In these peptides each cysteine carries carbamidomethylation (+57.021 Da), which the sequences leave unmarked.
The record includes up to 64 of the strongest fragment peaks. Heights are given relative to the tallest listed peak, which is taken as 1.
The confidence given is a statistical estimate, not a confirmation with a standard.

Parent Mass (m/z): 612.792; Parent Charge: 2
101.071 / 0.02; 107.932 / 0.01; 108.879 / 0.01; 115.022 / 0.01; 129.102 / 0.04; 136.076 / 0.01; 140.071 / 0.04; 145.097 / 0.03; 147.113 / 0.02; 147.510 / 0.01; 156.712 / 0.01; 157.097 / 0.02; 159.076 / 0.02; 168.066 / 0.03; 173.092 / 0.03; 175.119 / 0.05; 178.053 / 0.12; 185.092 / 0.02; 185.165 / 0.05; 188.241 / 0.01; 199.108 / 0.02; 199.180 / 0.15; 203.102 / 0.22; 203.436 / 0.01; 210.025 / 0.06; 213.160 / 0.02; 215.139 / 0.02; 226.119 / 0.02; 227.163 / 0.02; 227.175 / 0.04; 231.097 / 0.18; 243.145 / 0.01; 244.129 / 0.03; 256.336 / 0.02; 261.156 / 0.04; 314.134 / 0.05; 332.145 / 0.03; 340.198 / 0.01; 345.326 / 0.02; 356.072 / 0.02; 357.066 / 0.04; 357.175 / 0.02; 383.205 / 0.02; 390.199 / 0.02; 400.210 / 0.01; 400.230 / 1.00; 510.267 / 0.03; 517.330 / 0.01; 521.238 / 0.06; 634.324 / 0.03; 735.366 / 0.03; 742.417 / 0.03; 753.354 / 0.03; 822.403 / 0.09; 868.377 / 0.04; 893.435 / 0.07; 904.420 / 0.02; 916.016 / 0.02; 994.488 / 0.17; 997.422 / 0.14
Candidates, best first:
* TETASTLMENK: firm, 99%
Intensity explained: 31% | Cleavages seen: 9 of 10 | Protein: Signal-regulatory protein beta 1 (SIRPB1, A0A0B8RZ60) | Position in protein: 289-299
Fragment matches: 147.113 is y1, 261.156 is y2, 390.199 is y3, 521.238 is y4, 634.324 is y5, 735.366 is y6, 822.403 is y7, 893.435 is y8, 994.488 is y9, 231.097 is b2, 332.145 is b3, 129.102 is y1-H2O, 243.145 is y2-H2O, 244.129 is y2-NH3, 314.134 is b3-H2O, 203.102 is a2

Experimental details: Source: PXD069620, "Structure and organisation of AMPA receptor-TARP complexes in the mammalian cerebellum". In terms of species, the sample is from Sus scrofa domesticus. The sample: material: cerebellar synaptosome AMPA receptor complexes; treatment: GluA4 nanobody (Nb74) pull-down. Enzyme used for proteolysis: trypsin. Spectra were recorded on Q Exactive Plus using HCD fragmentation.